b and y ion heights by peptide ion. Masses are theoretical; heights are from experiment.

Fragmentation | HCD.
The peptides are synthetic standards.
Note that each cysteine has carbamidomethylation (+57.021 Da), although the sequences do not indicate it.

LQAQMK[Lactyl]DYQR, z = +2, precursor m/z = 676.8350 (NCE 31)
```text
- 1111.520;1000 y8
- 242.150;776 b2
- 912.424;388 y6
- 781.384;361 y5
- 1040.483;280 y7
- 581.268;279 y4
- 313.187;254 b3
- 466.241;212 y3
- 175.119;202 y1
- 303.178;74 y2
- 1239.579;33 y9
- 556.264;26 y8++
- 456.716;26 y6++
- 572.286;24 b5
- 441.246;23 b4
- 444.218;17 b7++
- 520.745;13 y7++
- 620.293;11 y9++
- 772.402;8 b6
```

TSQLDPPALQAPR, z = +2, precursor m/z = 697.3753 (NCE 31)
```text
- 849.494;1000 y8
- 272.172;813 y2
- 175.119;375 y1
- 425.251;215 y8++
- 189.087;174 b2
- 317.146;165 b3
- 430.230;122 b4
- 545.257;118 b5
- 752.441;115 y7
- 964.521;100 y9
- 343.209;66 y3
- 376.724;64 y7++
- 1051.542;32 b10
- 655.389;31 y6
- 1077.605;22 y10
- 1292.696;8 y12
```

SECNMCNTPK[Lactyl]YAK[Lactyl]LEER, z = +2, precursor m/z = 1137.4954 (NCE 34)
```text
- 1277.674;1000 y9
- 817.441;285 y6
- 980.505;257 y7
- 1492.764;238 y11
- 175.119;211 y1
- 746.404;202 y5
- 304.162;186 y2
- 546.288;184 y4
- 433.204;151 y3
- 1378.721;124 y10
- 217.082;78 b2
```

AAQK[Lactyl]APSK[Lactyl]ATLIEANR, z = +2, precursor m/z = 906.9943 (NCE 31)
```text
- 1271.695;1000 y11
- 1342.733;244 y12
- 471.256;238 b4
- 542.293;159 b5
- 271.140;127 b3
- 636.351;109 y11++
- 360.199;104 y3
- 175.119;99 y1
- 489.242;99 y4
- 887.495;85 y8
- 143.081;78 b2
- 715.410;67 y6
- 816.457;60 y7
- 602.326;56 y5
- 1542.849;42 y13
- 1174.643;24 y10
- 289.162;21 y2
- 1087.611;18 y9
- 726.378;16 b7
- 926.494;13 b8
- 997.531;7 b9
- 727.398;7 b13++
- 671.870;7 y12++
- 1098.579;7 b10
- 639.346;6 b6
- 1211.663;5 b11
- 662.877;4 b12++
- 544.309;1 y9++
- 606.335;1 b11++
```

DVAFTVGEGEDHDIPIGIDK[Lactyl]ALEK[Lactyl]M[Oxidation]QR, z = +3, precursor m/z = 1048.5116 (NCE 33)
```text
- 286.140;1000 b3
- 215.103;771 b2
- 175.119;583 y1
- 779.372;570 y5
- 892.456;542 y6
- 963.493;503 y7
- 1485.649;468 b14
- 650.329;422 y4
- 1372.565;344 b13
- 1658.878;300 y13
- 1278.636;299 y9
- 450.213;244 y3
- 303.178;239 y2
- 1448.741;207 y11
- 829.943;163 y13++
- 1695.786;122 b16
- 534.256;103 b5
- 433.208;95 b4
```

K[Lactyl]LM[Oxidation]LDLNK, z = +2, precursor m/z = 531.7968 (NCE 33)
```text
- 749.386;1000 y6
- 314.207;470 b2
- 147.113;469 y1
- 862.470;458 y7
- 602.351;449 y5
- 461.243;447 b3
- 261.156;440 y2
- 374.240;375 y3
- 489.267;283 y4
- 689.354;199 b5
- 574.327;72 b4
- 431.739;26 y7++
- 345.181;18 b5++
```

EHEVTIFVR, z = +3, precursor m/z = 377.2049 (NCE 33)
```text
- 421.256;1000 y3
- 175.119;624 y1
- 267.109;535 b2
- 396.151;521 b3
- 274.187;335 y2
- 534.340;197 y4
- 495.220;124 b4
- 596.267;40 b5
- 211.132;29 y3++
- 635.388;18 y5
- 248.114;12 b4++
```

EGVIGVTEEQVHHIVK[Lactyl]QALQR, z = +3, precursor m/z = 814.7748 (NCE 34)
```text
- 1022.550;1000 y17++
- 187.071;737 b2
- 944.505;706 y15++
- 286.140;663 b3
- 1164.685;556 y9
- 914.542;425 y7
- 815.473;415 y6
- 175.119;408 y1
- 1027.626;384 y8
- 1301.744;294 y10
- 615.357;225 y5
- 829.460;212 y13++
- 1079.092;175 y18++
- 1400.812;161 y11
- 1014.031;156 b18++
- 893.982;144 y14++
- 582.846;142 y9++
- 651.375;137 y10++
```

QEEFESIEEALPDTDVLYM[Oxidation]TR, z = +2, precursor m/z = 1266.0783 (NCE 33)
```text
- 1226.572;1000 y10
- 175.119;443 y1
- 387.151;360 b3
- 1410.693;235 y12
- 534.219;225 b4
- 1014.492;218 y8
- 863.378;214 b7
- 798.418;186 y6
```

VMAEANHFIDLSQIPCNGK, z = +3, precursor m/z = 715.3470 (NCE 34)
```text
- 575.261;1000 y5
- 147.113;214 y1
- 231.116;173 b2
- 1128.514;166 b10
- 478.208;127 y4
- 318.177;125 y3
- 288.134;79 y5++
- 204.134;73 y2
- 1016.519;70 y9
- 900.403;69 b8
- 688.345;66 y6
- 1456.689;51 b13
- 1328.630;45 b12
```